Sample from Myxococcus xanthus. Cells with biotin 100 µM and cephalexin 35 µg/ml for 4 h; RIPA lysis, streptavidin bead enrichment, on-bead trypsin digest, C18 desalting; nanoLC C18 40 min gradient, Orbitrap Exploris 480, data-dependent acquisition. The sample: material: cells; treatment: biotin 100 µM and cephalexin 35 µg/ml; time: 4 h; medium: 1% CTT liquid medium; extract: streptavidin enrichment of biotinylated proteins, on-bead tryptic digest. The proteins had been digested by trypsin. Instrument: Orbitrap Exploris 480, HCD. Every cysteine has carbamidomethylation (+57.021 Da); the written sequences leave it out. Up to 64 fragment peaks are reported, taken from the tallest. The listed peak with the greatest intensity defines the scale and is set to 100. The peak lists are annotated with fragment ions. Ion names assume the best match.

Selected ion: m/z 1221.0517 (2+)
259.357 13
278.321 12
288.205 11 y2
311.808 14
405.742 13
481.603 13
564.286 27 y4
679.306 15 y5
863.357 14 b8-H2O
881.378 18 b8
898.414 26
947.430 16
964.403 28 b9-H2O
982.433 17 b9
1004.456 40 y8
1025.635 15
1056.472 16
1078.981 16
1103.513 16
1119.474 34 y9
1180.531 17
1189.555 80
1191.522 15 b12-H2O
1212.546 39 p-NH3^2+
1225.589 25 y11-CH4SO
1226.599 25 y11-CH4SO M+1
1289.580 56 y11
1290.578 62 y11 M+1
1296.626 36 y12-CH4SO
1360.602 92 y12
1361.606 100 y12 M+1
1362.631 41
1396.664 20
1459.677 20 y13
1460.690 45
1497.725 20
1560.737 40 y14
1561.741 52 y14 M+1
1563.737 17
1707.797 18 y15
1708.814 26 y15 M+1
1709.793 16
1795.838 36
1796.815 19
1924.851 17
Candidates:
1. VADTMESFTVAGIDSTHDEM[+15.9949]LR - 90%
Molecular formula: C101H161N27O39S2 | Calculated monoisotopic mass: 2440.0886 Da | Precursor error: +0.1 ppm | Bond coverage: 10 of 21 | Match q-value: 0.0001 | Measured neutral mass: 2440.089 Da | Order not fixed by the main ion series: V1-S7, G12-I13, S15-H17, E19-M20, L21-R22